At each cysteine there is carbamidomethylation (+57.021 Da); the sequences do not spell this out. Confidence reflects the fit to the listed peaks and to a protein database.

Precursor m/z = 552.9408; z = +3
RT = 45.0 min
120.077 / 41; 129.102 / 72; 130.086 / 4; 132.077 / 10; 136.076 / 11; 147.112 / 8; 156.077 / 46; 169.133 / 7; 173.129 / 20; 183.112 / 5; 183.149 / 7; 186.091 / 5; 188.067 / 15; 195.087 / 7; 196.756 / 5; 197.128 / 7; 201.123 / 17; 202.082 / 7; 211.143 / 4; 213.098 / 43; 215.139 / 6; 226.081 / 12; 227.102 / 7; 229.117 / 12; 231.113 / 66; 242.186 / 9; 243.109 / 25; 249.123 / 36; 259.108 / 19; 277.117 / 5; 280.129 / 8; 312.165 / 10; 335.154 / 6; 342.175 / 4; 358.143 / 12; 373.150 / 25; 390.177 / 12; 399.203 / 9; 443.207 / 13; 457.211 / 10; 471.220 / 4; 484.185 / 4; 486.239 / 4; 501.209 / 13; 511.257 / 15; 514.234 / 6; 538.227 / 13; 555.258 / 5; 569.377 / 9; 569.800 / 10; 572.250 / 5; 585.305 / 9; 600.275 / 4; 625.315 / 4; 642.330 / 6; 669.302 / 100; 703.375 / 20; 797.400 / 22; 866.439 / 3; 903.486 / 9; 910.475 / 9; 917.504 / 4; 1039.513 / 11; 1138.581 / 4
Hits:
#1 EFNQVEIKPEMVGH - 0.99
Mods: none
Formula: C73H113N19O23S
Monoisotopic mass: 1655.7977 Da
Precursor mass error: +1.7 ppm
Bond coverage: 11 of 13
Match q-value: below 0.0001
Species: Sordaria macrospora
Neutral mass: 1655.801 Da
Peptide ends: one end was not made by the enzyme
What each peak is: 156.077 = y1; 195.087 = y2-H2O; 201.123 = int VE-CO; 213.098 = y2; 227.102 = int PE; 229.117 = int VE; 242.186 = int IK; 243.109 = int NQ; 249.123 = a2; 259.108 = b2-H2O; 277.117 = b2; 312.165 = y3; 335.154 = y6++; 342.175 = int NQV; 358.143 = int PEM; 373.150 = b3-H2O; 390.177 = int FNQ; 399.203 = y7++; 443.207 = y4; 457.211 = int PEMV; 471.220 = int NQVE; 486.239 = b8-NH3++; 501.209 = b4-H2O; 511.257 = y9-H2O++; 514.234 = int PEMVG; 569.800 = y10++; 572.250 = y5; 600.275 = b5-H2O; 625.315 = y11-NH3++; 669.302 = y6; 797.400 = y7; 910.475 = y8; 1039.513 = y9; 1138.581 = y10

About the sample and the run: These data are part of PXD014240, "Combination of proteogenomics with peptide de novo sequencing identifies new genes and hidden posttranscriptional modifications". The sample under study is from Sordaria macrospora. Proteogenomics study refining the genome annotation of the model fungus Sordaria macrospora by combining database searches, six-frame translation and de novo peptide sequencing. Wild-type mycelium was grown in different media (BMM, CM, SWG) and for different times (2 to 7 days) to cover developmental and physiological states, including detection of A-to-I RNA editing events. Proteins were digested with trypsin.